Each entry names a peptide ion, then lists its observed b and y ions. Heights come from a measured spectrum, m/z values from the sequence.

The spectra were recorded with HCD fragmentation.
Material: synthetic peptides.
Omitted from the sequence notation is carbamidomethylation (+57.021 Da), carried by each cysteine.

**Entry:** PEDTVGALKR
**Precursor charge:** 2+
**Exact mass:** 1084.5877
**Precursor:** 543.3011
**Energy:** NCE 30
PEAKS
175.119		26 (y1)
227.103		46 (b2)
303.214		4 (y2)
342.130		44 (b3)
416.298		7 (y3)
430.253		8 (y8^2)
443.177		18 (b4)
487.335		8 (y4)
494.775		12 (y9^2)
542.246		7 (b5)
544.357		89 (y5)
643.425		30 (y6)
670.304		1 (b7)
744.473		37 (y7)
783.388		3 (b8)
859.500		100 (y8)
911.483		2 (b9)
988.542		56 (y9)
END

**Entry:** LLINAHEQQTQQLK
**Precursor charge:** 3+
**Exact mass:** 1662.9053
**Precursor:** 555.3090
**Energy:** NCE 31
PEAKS
147.113		7 (y1)
227.175		35 (b2)
260.197		6 (y2)
388.255		3 (y3)
516.314		3 (y4)
570.294		26 (y9^2)
605.812		16 (y10^2)
617.362		8 (y5)
662.834		34 (y11^2)
702.865		1 (b12^2)
719.376		100 (y12^2)
745.420		6 (y6)
775.918		33 (y13^2)
873.479		10 (y7)
1002.521		16 (y8)
1139.580		6 (y9)
1210.617		3 (y10)
END

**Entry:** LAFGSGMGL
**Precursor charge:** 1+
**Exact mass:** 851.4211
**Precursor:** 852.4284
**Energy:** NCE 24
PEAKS
389.218		4 (b4)
464.217		20 (y5)
476.250		14 (b5)
521.239		42 (y6)
533.272		19 (b6)
664.312		65 (b7)
668.307		100 (y7)
721.334		35 (b8)
739.344		14 (y8)
END

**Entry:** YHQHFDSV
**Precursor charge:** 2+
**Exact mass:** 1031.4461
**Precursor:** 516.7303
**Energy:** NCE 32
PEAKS
118.086		25 (y1)
205.118		52 (y2)
283.627		10 (b4^2)
301.130		73 (b2)
320.145		6 (y3)
357.161		6 (b5^2)
414.675		98 (b6^2)
429.188		35 (b3)
435.199		35 (y7^2)
458.191		38 (b7^2)
566.247		35 (b4)
604.273		15 (y5)
713.315		10 (b5)
828.342		21 (b6)
869.390		100 (y7)
END

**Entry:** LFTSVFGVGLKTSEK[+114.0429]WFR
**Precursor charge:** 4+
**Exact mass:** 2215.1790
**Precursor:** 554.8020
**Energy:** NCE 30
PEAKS
175.119		7 (y1)
261.160		26 (b2)
322.187		9 (y2)
362.207		4 (b3)
375.706		3 (y4^2)
436.907		2 (y9^3)
455.914		2 (y10^3)
488.937		6 (y11^3)
507.944		2 (y12^3)
508.267		17 (y3)
534.267		2 (y7^2)
548.308		4 (b5)
556.967		6 (y13^3)
589.990		2 (y14^3)
598.315		15 (y8^2)
652.683		4 (y16^3)
654.857		15 (y9^2)
683.367		92 (y10^2)
695.376		3 (b6)
701.706		2 (y17^3)
732.902		25 (y11^2)
733.898		8 (b14^2)
750.405		10 (y4)
752.398		10 (b7)
761.412		100 (y12^2)
834.946		98 (y13^2)
879.447		3 (y5)
884.481		28 (y14^2)
927.997		25 (y15^2)
966.479		7 (y6)
978.521		3 (y16^2)
1067.527		17 (y7)
1195.622		3 (y8)
1365.727		1 (y10)
END

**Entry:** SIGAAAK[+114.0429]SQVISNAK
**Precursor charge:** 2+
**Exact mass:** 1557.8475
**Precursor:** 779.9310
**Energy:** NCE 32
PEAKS
147.113		12 (y1)
201.123		22 (b2)
218.150		15 (y2)
258.145		48 (b3)
329.182		19 (b4)
332.193		18 (y3)
400.219		10 (b5)
419.225		64 (y4)
471.256		5 (b6)
514.280		4 (b10^2)
532.309		40 (y5)
544.807		11 (y9^2)
580.325		13 (y10^2)
614.338		3 (b12^2)
615.844		14 (y11^2)
631.377		22 (y6)
651.362		7 (y12^2)
671.360		4 (b13^2)
679.873		19 (y13^2)
713.394		11 (b7)
736.415		2 (y14^2)
759.436		20 (y7)
800.426		2 (b8)
846.468		100 (y8)
928.485		2 (b9)
1027.553		9 (b10)
1088.606		47 (y9)
1140.637		4 (b11)
1159.643		49 (y10)
1230.680		38 (y11)
1301.717		5 (y12)
1341.712		3 (b13)
1358.739		26 (y13)
END

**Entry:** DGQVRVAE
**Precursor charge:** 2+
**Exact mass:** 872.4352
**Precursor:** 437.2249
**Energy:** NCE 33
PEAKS
148.060		44 (y1)
173.056		21 (b2)
219.098		19 (y2)
278.646		6 (b5^2)
301.114		15 (b3)
318.166		2 (y3)
400.183		1 (b4)
474.267		53 (y4)
556.284		28 (b5)
573.336		100 (y5)
655.352		14 (b6)
701.394		20 (y6)
726.389		13 (b7)
758.416		6 (y7)
END

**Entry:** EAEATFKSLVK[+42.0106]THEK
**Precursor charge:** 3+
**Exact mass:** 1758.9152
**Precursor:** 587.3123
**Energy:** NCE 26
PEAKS
147.113		10 (y1)
201.087		19 (b2)
276.155		3 (y2)
330.130		4 (b3)
342.687		10 (y5^2)
392.222		17 (y6^2)
413.214		4 (y3)
492.280		3 (y8^2)
514.262		19 (y4)
556.327		17 (y9^2)
629.861		52 (y10^2)
680.385		86 (y11^2)
684.367		52 (y5)
715.904		100 (y12^2)
780.425		83 (y13^2)
783.436		33 (y6)
807.412		3 (b14^2)
815.944		17 (y14^2)
896.520		3 (y7)
983.552		17 (y8)
1111.647		3 (y9)
END

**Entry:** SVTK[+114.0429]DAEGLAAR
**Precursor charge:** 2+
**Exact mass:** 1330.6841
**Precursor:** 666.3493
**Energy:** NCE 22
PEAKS
175.119		7 (y1)
187.108		6 (b2)
246.156		9 (y2)
317.193		10 (y3)
487.299		13 (y5)
522.775		12 (y9^2)
530.293		8 (b4)
573.299		100 (y10^2)
645.320		8 (b5)
687.378		15 (y7)
802.405		32 (y8)
845.400		10 (b7)
1015.505		9 (b9)
1044.543		12 (y9)
1086.543		6 (b10)
1145.591		9 (y10)
1157.580		6 (b11)
END

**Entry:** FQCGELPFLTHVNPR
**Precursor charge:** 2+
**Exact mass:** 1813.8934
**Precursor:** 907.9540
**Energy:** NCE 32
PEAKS
175.119		6 (y1)
272.172		12 (y2)
276.134		19 (b2)
386.215		9 (y3)
436.165		5 (b3)
485.283		6 (y4)
493.186		2 (b4)
540.801		7 (y9^2)
597.343		3 (y10^2)
622.229		5 (b5)
622.342		13 (y5)
723.390		16 (y6)
735.313		2 (b6)
770.390		6 (y13^2)
834.420		2 (y14^2)
836.474		6 (y7)
983.542		4 (y8)
1080.595		100 (y9)
1193.679		17 (y10)
1322.722		3 (y11)
1379.743		15 (y12)
1539.774		17 (y13)
END

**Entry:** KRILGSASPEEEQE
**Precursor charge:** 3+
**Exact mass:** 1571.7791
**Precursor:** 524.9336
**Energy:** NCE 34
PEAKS
148.060		100 (y1)
276.119		14 (y2)
285.203		2 (b2)
363.735		3 (b7^2)
407.251		20 (b8^2)
455.777		18 (b9^2)
511.371		5 (b4)
520.298		58 (b10^2)
568.393		2 (b5)
584.820		59 (b11^2)
649.341		30 (b12^2)
655.425		3 (b6)
713.370		8 (b13^2)
726.462		11 (b7)
813.494		34 (b8)
1039.589		6 (b10)
1168.632		3 (b11)
1297.675		2 (b12)
END

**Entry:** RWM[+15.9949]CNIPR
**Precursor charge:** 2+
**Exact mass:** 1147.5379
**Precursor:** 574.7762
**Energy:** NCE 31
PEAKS
175.119		88 (y1)
272.172		79 (y2)
343.188		12 (b2)
382.652		14 (b5^2)
385.256		21 (y3)
439.194		5 (b6^2)
490.223		24 (b3)
496.726		5 (y7^2)
499.299		17 (y4)
650.254		5 (b4)
659.329		29 (y5)
764.297		55 (b5)
806.365		12 (y6)
877.381		100 (b6)
974.434		12 (b7)
992.444		45 (y7)
END

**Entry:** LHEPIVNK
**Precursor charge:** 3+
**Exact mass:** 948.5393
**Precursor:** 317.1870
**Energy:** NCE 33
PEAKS
147.113		56 (y1)
180.616		1 (y3^2)
190.600		2 (b3^2)
251.150		100 (b2)
261.156		69 (y2)
360.224		38 (y3)
380.193		75 (b3)
477.246		18 (b4)
590.330		4 (b5)
END